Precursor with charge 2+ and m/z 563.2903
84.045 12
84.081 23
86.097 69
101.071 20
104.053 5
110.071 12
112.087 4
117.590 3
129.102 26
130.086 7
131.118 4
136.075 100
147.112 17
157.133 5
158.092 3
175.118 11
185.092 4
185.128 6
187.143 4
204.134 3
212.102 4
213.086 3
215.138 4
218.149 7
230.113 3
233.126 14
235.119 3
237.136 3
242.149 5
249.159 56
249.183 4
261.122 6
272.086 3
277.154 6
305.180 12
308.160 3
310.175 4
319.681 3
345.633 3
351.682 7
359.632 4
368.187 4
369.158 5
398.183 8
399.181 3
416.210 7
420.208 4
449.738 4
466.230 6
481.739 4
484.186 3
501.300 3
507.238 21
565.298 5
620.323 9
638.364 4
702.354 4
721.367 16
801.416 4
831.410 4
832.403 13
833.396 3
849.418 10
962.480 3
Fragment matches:
147.112  y1 +K
218.149  y2 +A
305.180  y3 +S
420.208  y4 +D
507.238  y5 +S
620.323  y6 +I
721.367  y7 +T
849.418  y8 +Q
277.154  b2 +YL
129.102  y1-H2O
130.086  y1-NH3
831.410  y8-H2O
832.403  y8-NH3
416.210  y8-H2O++
249.159  a2
187.143  internal TI-CO
212.102  internal QT-H2O
215.138  internal TI
230.113  internal QT
242.149  internal LQ
84.045  imm(Q-NH3)
84.081  imm(K-NH3)
86.097  imm(L/I)
101.071  imm(Q)
136.075  imm(Y)
Candidate: YLQTISDSAK [99%]
PTMs: none | Theoretical neutral mass: 1124.5714 Da | Error: -4.7 ppm | Explained intensity: 72% | Bonds covered: 8 of 9 | Measured neutral mass: 1124.566 Da

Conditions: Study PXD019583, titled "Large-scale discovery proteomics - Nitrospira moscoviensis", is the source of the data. Sample from Nitrospira moscoviensis. Conditions of this sample: run type: fraction series; strain: M-1; genome: NZ_CP011801.1; material: cells; medium: NOB mineral salts medium with nitrite; setting: membrane bioreactor, steady state; extract: soluble protein fraction, high pH reversed-phase fractionated; fraction: high pH fraction 3. Digested with trypsin. These spectra were measured on Q Exactive.